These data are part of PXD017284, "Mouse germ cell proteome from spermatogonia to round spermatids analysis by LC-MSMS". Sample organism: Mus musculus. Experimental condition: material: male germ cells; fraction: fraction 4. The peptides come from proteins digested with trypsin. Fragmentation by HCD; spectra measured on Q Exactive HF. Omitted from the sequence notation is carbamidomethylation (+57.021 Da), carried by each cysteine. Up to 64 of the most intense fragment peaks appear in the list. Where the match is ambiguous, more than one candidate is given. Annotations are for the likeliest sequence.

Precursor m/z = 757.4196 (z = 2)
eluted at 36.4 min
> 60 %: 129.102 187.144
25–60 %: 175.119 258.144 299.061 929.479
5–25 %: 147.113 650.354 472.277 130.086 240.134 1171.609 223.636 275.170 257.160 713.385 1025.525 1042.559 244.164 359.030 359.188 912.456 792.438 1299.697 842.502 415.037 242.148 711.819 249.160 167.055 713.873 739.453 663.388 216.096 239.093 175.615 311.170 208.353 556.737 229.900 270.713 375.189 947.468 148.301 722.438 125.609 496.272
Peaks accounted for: 147.113 [y1+ +K], 275.170 [y2+ +Q], 663.388 [y5+ +QFL], 792.438 [y6+ +E], 929.479 [y7+ +H], 1042.559 [y8+ +I], 1171.609 [y9+ +E], 1299.697 [y10+ +K], 650.354 [y10++], 472.277 [b4+], 129.102 [y1-H2O+], 130.086 [y1-NH3+], 257.160 [y2-H2O+], 258.144 [y2-NH3+], 912.456 [y7-NH3+], 1025.525 [y8-NH3+], 187.144 [a2+], 242.148 [LQ internal]
Leading candidate: TIKEIHEQFLQK, secure, 99%
PTMs: none
Chemical formula: C69H112N18O20
Monoisotopic mass: 1512.8300 Da
Precursor mass error: -3.6 ppm
Cleavages seen: 8 of 11
Protein match: RIKEN cDNA 1700013H16 gene (1700013H16Rik, Q9DAC5)
Protein positions: 240-251
Organism: Mus musculus
Stretches of unproven order: T1-I2, Q8-L10